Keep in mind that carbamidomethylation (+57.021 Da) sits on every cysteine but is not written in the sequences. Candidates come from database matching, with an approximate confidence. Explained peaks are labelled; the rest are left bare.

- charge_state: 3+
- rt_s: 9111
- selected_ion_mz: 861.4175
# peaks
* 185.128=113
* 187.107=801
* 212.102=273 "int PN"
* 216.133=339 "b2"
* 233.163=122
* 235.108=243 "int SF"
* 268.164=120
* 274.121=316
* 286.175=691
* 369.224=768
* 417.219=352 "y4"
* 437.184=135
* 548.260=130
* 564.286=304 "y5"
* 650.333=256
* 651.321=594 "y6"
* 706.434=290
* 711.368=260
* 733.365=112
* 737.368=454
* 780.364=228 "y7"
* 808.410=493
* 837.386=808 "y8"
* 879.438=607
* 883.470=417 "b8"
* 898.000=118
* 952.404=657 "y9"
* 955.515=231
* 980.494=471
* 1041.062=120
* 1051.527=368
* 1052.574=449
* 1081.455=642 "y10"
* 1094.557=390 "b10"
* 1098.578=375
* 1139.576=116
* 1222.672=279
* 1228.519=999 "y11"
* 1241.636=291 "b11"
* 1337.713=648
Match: SKPPVCTLPNFLFEDGESFGQGR (prob. 0.99)
Modifications: only the fixed ones | Calculated monoisotopic mass: 2581.2271 Da | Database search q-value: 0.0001 | Source protein: TBC domain-containing protein kinase-like protein (Tbck, Q8BM85) | Protein positions: 348-370 | Observed mass: 2581.231 Da | Order taken from the database: S1-K2, P3-L8, P9-N10, G20-R23

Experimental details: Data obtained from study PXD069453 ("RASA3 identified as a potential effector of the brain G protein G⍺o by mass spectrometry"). The specimen is from Mus musculus. Sample conditions: material: whole brain lysate immunoprecipitate; treatment: anti-Gαo IP, GTPγS; dose: 100 µM nucleotide; extract: gel plug in-gel tryptic digest. Protease used: trypsin. Tandem mass spectra were obtained on Q Exactive Plus by means of HCD fragmentation.